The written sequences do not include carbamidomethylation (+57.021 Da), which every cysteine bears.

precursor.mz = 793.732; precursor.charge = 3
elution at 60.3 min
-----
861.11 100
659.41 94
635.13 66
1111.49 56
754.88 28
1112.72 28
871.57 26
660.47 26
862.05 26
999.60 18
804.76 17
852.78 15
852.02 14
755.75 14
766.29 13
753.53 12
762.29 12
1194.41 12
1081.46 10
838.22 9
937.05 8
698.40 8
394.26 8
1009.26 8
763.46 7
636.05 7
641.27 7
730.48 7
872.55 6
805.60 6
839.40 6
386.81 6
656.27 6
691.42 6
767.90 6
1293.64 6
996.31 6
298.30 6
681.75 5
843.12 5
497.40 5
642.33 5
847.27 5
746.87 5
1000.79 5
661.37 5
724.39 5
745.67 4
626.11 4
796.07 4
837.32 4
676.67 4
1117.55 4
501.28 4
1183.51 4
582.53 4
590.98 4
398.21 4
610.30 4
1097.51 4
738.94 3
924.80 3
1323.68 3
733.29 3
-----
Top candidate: DTSDIEEHALPTAQVLPAQSTR
Reliability: 0.90
Modified residues: none; Theoretical neutral mass: 2378.1714 Da; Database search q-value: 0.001; Protein: 2 cell stage variable group member 2B (Tcstv2b, J3QK00); Residues: 17-38; Order taken from the database: D1-I5, E6-L10, P11-A13, P17-Q19, S20-R22
Fragment ions: 635.13 is y12++; 659.41 is y6; 660.47 is y6 M+1; 754.88 is b14++; 762.29 is a7; 804.76 is b15++; 852.02 is b16-H2O++; 861.11 is b16++; 871.57 is y8; 872.55 is y8 M+1; 924.80 is y17++; 999.60 is y9; 1000.79 is y9 M+1; 1009.26 is b19++; 1111.49 is b10

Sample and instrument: Sample from Mus musculus. The study asks which proteins interact with Dpf2, a subunit of the BAF chromatin remodelling complex, in mouse embryonic stem cells. Formaldehyde cross-linked FLAG-tagged Dpf2 was affinity purified and compared with a tagged beta-galactosidase control, with three replicate purifications each. Experimental condition: strain: E14; material: embryonic stem cells; extract: formaldehyde cross-linked FLAG affinity purification eluate, all gel bands. Cleavage enzyme: trypsin. Mass spectrometer: LTQ Orbitrap Velos. Fragmentation method: CID. Low-resolution MS/MS; allow 0.5 m/z on fragment masses.